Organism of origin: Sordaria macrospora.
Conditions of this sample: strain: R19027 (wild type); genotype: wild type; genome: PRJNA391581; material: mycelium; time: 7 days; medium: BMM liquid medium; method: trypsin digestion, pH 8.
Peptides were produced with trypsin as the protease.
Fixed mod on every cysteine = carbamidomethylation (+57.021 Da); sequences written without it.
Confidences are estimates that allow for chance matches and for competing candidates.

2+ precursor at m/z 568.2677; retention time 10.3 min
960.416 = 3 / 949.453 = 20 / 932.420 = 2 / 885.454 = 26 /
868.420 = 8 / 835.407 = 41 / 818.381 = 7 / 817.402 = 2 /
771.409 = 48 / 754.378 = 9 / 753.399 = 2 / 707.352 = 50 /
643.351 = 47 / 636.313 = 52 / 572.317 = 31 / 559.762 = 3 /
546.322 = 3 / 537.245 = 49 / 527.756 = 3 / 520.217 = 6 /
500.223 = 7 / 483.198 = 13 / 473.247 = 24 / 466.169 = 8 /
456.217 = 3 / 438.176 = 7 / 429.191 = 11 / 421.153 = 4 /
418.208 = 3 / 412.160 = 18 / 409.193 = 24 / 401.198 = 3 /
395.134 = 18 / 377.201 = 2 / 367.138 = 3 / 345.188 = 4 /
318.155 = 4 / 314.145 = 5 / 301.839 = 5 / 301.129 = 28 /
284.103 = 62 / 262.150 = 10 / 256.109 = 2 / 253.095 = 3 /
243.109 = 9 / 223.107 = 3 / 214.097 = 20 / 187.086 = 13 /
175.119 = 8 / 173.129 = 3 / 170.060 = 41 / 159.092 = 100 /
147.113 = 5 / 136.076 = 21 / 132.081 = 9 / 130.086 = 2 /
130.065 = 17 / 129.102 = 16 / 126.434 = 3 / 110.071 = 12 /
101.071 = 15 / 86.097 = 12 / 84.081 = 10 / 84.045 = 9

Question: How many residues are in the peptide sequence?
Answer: Peptide length = 9 residues.

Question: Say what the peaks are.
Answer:
imm. Q-NH3: 84.045
imm. Q: 101.071
imm. W: 159.092
y1: 175.119
internal-NQ: 243.109
y2: 262.150
b2-NH3: 284.103
b2: 301.129
internal-NQA: 314.145
y3-CH4SO: 345.188
a3: 401.198
b3-NH3: 412.160
y7++: 418.208
b3: 429.191
y4-CH4SO: 473.247
b4-NH3: 483.198
b4: 500.223
y4-NH3: 520.217
y4: 537.245
precursor-NH3++: 559.762
y5-CH4SO: 572.317
y5: 636.313
y6-CH4SO: 643.351
y6: 707.352
y7-CH4SO: 771.409
y7-H2O: 817.402
y7-NH3: 818.381
y7: 835.407
y8-CH4SO: 885.454
y8-NH3: 932.420
y8: 949.453

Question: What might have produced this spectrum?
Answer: WNQAVQM(+15.99)SR
Chance of being right: 99%
Close rivals: none